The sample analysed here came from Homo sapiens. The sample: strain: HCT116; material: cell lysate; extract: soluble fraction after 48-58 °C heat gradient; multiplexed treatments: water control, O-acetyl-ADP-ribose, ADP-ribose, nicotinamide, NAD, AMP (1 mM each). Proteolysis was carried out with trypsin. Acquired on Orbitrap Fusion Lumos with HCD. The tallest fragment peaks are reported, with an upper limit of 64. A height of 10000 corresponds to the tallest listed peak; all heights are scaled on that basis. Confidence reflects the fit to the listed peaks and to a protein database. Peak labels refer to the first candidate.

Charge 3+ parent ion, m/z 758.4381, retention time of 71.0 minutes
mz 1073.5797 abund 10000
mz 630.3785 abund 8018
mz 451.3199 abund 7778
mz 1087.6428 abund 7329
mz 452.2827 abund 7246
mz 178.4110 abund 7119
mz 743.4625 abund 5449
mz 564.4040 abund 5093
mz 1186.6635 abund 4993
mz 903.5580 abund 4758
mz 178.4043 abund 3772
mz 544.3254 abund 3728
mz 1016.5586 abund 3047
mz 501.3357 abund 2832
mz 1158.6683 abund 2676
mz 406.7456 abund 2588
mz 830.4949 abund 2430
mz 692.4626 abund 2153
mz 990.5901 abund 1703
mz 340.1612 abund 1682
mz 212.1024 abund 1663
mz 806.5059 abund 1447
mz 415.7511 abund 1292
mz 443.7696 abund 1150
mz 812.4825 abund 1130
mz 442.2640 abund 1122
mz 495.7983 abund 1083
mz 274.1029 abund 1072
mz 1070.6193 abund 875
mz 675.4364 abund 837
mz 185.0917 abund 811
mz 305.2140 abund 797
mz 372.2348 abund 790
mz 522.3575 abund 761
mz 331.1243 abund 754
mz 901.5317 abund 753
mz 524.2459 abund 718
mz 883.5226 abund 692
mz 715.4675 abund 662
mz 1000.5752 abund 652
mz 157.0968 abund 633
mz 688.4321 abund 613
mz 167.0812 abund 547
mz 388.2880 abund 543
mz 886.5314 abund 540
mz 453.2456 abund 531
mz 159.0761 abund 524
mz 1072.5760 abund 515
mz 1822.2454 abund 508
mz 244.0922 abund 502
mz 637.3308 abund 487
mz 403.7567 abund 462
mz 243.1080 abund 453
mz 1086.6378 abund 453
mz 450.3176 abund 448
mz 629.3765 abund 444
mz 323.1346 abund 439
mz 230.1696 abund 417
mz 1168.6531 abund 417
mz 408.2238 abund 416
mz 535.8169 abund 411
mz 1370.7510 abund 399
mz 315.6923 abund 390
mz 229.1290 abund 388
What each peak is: 157.0968 is internal PS-CO, 159.0761 is internal SA, 167.0812 is internal PS-H2O, 185.0917 is internal PS, 212.1024 is internal PN, 243.1080 is internal NQ, 244.0922 is internal ADG, 274.1029 is internal SAD, 305.2140 is tag ion, 331.1243 is internal SADG, 340.1612 is internal PNQ, 403.7567 is y4++, 443.7696 is y5-NH3++, 451.3199 is y1, 452.2827 is y5++, 453.2456 is internal PNQL, 495.7983 is y6++, 501.3357 is b2, 524.2459 is internal PSPNQ, 535.8169 is y7-NH3++, 544.3254 is y7++, 564.4040 is y2, 629.3765 is y9++, 630.3785 is b3, 637.3308 is internal PSPNQL, 675.4364 is y3-NH3, 692.4626 is y3, 715.4675 is a4, 743.4625 is b4, 806.5059 is y4, 812.4825 is b5-H2O, 830.4949 is b5, 883.5226 is b6-H2O, 886.5314 is y5-NH3, 901.5317 is b6, 903.5580 is y5, 990.5901 is y6, 1016.5586 is b7, 1070.6193 is y7-NH3, 1073.5797 is b8, 1087.6428 is y7, 1158.6683 is a9, 1168.6531 is b9-H2O, 1186.6635 is b9, 1370.7510 is b11
Match: (tmtpro)-PVEISADGLPSPNQLK(tmtpro) [0.99]
PTMs: a TMTpro tag on the N-terminus and a TMTpro tag on K16; Chemical formula: C89[13C]14H171N21[15N]4O31; Intensity explained: 81%; Bond coverage: 14 of 15; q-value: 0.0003; Protein match: 1-phosphatidylinositol 4,5-bisphosphate phosphodiesterase gamma-1 (PLCG1, P19174); Organism: Homo sapiens; Neutral mass: 2272.292 Da; Order taken from the database: P1-V2